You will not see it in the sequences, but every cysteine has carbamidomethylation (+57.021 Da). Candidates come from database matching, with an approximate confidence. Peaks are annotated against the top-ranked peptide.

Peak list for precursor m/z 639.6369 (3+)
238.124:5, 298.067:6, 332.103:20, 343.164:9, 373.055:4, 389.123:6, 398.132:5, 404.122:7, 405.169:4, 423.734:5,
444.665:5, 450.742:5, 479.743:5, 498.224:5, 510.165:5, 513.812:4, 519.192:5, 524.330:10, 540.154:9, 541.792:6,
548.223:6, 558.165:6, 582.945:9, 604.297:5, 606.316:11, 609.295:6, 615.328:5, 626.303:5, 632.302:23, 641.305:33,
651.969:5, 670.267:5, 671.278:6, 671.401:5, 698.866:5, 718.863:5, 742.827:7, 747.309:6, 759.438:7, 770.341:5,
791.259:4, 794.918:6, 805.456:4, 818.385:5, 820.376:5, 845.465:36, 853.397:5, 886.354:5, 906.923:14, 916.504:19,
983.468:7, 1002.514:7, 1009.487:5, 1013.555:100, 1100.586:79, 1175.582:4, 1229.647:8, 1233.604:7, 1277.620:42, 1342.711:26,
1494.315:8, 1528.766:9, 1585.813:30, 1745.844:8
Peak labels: 524.33: y4 | 671.40: y5 +F | 845.47: y7 +SS | 916.50: y8 +A | 1013.56: y9 +P | 1100.59: y10 +S | 1229.65: y11 +E | 615.33: y11²⁺ | 1342.71: y12 +I | 1528.77: y14 +GE | 1585.81: y15 +G | 1745.84: y16 +C | 332.10: b3 +NGC | 389.12: b4 +G | 541.79: y10-H2O²⁺ | 606.32: y11-H2O²⁺ | 558.17: b6-NH3 | 670.27: b7-H2O | 886.35: b9-H2O | 343.16: int(SPAS) | 404.12: int(CGGE)
Call: NGCGGEIESPASSFHVLR, high
Modifications: only the fixed ones
Elemental formula: C80H125N25O28S
Theoretical neutral mass: 1915.8847 Da
Precursor error: +2.2 ppm
Intensity explained: 55%
Bonds covered: 11 of 17
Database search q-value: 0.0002
Neutral mass: 1915.889 Da
Residues the ladder does not order: N1-G2, G5-E6, H15-R18

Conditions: Sample organism: Homo sapiens. The protease used was trypsin. MS instrument: timsTOF Pro. Fragment m/z values are singly charged equivalents where a charge could be assigned, and as recorded otherwise.